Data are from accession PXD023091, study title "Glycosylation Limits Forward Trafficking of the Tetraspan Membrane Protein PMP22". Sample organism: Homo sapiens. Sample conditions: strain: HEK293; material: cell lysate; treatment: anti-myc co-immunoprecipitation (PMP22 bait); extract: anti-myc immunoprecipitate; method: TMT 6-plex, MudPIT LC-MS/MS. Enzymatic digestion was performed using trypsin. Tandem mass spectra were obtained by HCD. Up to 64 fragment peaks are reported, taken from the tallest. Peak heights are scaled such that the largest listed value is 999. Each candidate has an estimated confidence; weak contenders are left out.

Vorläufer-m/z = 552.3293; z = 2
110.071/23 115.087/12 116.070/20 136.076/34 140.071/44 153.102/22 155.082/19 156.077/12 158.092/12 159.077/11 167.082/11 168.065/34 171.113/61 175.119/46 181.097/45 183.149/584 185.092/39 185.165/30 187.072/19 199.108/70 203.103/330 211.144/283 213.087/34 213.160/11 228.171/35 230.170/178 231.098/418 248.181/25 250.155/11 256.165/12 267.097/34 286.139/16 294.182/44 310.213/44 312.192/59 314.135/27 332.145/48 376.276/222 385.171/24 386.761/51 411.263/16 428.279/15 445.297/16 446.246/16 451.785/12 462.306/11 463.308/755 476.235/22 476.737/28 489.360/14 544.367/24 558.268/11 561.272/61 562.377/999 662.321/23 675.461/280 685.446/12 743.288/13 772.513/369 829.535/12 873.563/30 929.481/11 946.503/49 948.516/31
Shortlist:
#1 TETPIVSK[TMT6plex] (0.99)
Elemental formula: C46[13C]4H87N10[15N]O16
Precursor mass error: +0.3 ppm
Bonds covered: 6 of 7
Protein match: Vesicle-associated membrane protein-associated protein B/C (VAPB, O95292)
Neutral mass: 1102.644 Da
Annotation: 562.377 -> y3+; 463.308 -> y2+; 183.149 -> int PI-CO; 231.098 -> b2+; 772.513 -> y5+; 203.103 -> a2+; 211.144 -> int PI; 675.461 -> y4+; 376.276 -> y1+; 230.170 -> whole tag; 199.108 -> int TP; 171.113 -> int TP-CO; 312.192 -> int TPI; 386.761 -> y5++; 332.145 -> b3+; 181.097 -> int TP-H2O; 310.213 -> int PIV; 294.182 -> int TPI-H2O; 213.087 -> b2-H2O+; 873.563 -> y6+; 185.165 -> int IV-CO; 314.135 -> b3-H2O+; 544.367 -> y3-H2O+; 445.297 -> y2-H2O+; 411.263 -> int TPIV; 428.279 -> y6-H2O++; 213.160 -> int IV